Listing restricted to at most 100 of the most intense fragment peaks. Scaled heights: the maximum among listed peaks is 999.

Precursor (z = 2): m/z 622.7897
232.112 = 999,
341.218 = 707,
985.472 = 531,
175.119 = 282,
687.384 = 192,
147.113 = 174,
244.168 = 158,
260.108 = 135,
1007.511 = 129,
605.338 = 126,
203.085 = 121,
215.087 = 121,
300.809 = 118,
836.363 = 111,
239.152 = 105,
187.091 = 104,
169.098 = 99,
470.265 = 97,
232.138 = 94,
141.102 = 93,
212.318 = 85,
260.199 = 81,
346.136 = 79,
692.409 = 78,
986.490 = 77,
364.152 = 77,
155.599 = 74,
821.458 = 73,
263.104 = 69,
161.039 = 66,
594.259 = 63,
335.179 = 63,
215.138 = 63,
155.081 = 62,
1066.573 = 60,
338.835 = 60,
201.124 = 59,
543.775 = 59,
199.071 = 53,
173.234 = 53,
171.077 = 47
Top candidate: C(+57.02)VGGQWSEPPK
Confidence: very strong, 99%
Mods: carbamidomethylation on C1; Elemental formula: C54H81N15O17S; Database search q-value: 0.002; Precursor neutral mass: 1243.565 Da; Stretches of unproven order: C1-V2, G3-S7
Marked peaks: 147.113 is y1, 244.168 is y2, 341.218 is y3, 470.265 is y4, 985.472 is y9, 260.108 is b2, 232.112 is a2

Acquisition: Taxonomy: Rattus norvegicus. Experimental condition: strain: Sprague-Dawley; material: liver; treatment: none (standard diet alone); dose: 0 mg/kg body weight; medium: standard diet; time: 12 weeks. The sample was digested using trypsin. MS/MS on Q Exactive, fragmentation by HCD.